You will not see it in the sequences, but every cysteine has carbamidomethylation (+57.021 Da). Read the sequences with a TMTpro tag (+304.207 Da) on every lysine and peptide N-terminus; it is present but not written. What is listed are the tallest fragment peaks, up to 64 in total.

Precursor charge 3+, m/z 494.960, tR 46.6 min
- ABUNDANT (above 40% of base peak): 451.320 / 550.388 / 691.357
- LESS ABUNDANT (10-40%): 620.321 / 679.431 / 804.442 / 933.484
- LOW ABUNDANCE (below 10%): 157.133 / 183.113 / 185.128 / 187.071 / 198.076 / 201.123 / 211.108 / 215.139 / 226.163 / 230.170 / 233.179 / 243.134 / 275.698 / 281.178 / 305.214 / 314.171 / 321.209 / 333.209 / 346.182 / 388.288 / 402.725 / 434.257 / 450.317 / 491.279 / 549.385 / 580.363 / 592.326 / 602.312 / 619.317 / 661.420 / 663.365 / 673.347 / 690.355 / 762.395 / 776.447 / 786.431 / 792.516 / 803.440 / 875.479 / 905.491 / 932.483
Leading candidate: EGEALEVK
P(correct): 99%
Modified residues: only the fixed ones | Cleavages seen: 7 of 7 | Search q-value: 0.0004 | Order not shown by the fragments: none
Ions assigned: [(451.320, "y(1)"), (226.163, "y(1)²⁺"), (550.388, "y(2)"), (275.698, "y(2)²⁺"), (679.431, "y(3)"), (792.516, "y(4)"), (434.257, "b(1)"), (491.279, "b(2)"), (620.321, "b(3)"), (691.357, "b(4)"), (804.442, "b(5)"), (933.484, "b(6)"), (661.420, "y(3)-H2O"), (602.312, "b(3)-H2O"), (673.347, "b(4)-H2O"), (786.431, "b(5)-H2O"), (592.326, "a(3)"), (663.365, "a(4)"), (776.447, "a(5)"), (905.491, "a(6)"), (157.133, "internal AL-CO"), (185.128, "internal AL"), (187.071, "internal GE"), (215.139, "internal LE-CO"), (243.134, "internal LE"), (314.171, "internal EAL"), (305.214, "intact tag")]

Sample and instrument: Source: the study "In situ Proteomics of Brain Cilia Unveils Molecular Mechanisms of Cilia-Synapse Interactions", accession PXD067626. The sample originates from Mus musculus. Digest: trypsin. Fragmentation: HCD.